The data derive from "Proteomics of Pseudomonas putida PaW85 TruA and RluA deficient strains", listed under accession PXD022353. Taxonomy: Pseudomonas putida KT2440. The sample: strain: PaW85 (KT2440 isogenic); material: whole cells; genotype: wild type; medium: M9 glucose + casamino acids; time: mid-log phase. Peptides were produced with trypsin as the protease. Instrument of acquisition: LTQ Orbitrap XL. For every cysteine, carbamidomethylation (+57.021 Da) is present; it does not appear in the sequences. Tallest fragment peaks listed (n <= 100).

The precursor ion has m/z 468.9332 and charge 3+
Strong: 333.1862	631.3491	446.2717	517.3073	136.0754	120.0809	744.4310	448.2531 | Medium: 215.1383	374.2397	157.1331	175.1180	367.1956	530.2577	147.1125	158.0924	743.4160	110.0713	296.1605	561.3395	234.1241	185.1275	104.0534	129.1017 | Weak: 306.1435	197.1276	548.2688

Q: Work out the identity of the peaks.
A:
y1 +R	175.1180
y3 +AS	333.1862
y4 +L	446.2717
y5 +A	517.3073
y6 +N	631.3491
y7 +L	744.4310
b5	548.2688
y1-NH3	158.0924
b3-H2O	296.1605
b4-H2O	367.1956
b5-H2O	530.2577
a2	215.1383
LA-CO internal	157.1331
LA internal	185.1275
AAY internal	306.1435
immonium Y	136.0754

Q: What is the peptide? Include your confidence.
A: {"ELAAYLLNALASR": 0.99}

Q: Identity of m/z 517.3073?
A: The peak at m/z 517.3073 is y5: the last 5 residues (ALASR), charge 1+.

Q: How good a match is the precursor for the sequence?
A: Theory gives m/z 468.9330; the error is then +0.4 ppm.

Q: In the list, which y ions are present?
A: y1, y3, y4, y5, y6 and y7.